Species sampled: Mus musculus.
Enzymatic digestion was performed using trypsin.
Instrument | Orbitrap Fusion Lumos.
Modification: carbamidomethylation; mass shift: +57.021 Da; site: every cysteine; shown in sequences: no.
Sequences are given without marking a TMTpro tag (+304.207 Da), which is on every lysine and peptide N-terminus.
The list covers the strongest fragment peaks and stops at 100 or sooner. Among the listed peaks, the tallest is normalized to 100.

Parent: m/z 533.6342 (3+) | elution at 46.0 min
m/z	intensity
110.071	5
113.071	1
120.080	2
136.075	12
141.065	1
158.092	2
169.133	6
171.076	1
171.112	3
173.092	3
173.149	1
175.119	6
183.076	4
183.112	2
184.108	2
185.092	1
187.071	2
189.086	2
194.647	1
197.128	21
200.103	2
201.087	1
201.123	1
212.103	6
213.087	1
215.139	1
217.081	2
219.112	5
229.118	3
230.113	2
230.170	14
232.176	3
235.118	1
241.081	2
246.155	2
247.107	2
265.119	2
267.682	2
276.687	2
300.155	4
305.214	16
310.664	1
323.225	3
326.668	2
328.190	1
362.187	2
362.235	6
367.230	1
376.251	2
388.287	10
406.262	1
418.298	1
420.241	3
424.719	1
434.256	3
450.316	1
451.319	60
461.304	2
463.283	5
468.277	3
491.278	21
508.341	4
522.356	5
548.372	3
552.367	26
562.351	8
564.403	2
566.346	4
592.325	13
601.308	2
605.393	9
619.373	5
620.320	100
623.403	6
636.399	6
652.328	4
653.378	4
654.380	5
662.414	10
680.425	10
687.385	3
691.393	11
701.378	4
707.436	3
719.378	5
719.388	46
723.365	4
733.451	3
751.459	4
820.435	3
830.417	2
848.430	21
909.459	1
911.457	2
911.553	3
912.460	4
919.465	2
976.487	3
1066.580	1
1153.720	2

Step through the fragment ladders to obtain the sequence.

The precursor appears at m/z 533.6342 with charge 3+; its neutral mass is 1597.881 Da.

With water plus a proton (19.018) as the starting point, the y ladder from the C-terminus reads:
y1 451.319: +432.301 = K(+304.21)
y2 552.367: +101.048 = T
y3 623.403: +71.036 = A
y4 680.425: +57.022 = G
y5 751.459: +71.034 = A
From the last y ion to the intact peptide (MH+): 847.43 = residues not identified by this step

b-ion series, N-terminus onward, starting at 1.007 (a proton):
b1 362.235: +361.228 = G with the terminal +304.21
b2 491.278: +129.043 = E
b3 620.320: +129.042 = E
b4 719.388: +99.068 = V
b5 848.430: +129.042 = E
b6 919.465: +71.035 = A
b7 976.487: +57.022 = G
MH+ - H2O - last b ion: 604.39 = residues not identified by this step

The sequence assigned to this spectrum is GEEVEAGATK, and its computed mass is 1597.881 Da.

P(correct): 99%
Annotation:
620.320 b3
451.319 y1
719.388 b4
552.367 y2
848.430 b5
491.278 b2
305.214 intact tag
592.325 a3
691.393 a4
680.425 y4
662.414 y4-H2O
605.393 y3-H2O
362.235 b1
623.403 y3
212.103 int GAT-H2O
463.283 a2
300.155 int VEA
183.076 int EA-H2O
751.459 y5
701.378 b4-H2O
820.435 a5
173.092 int AT
229.118 int EV
733.451 y5-H2O
976.487 b7
830.417 b5-H2O
230.113 int GAT
267.682 y2-H2O 2+
276.687 y2 2+
200.103 int AGA
919.465 b6
201.123 int EV-CO
201.087 int EA
367.230 y5-H2O 2+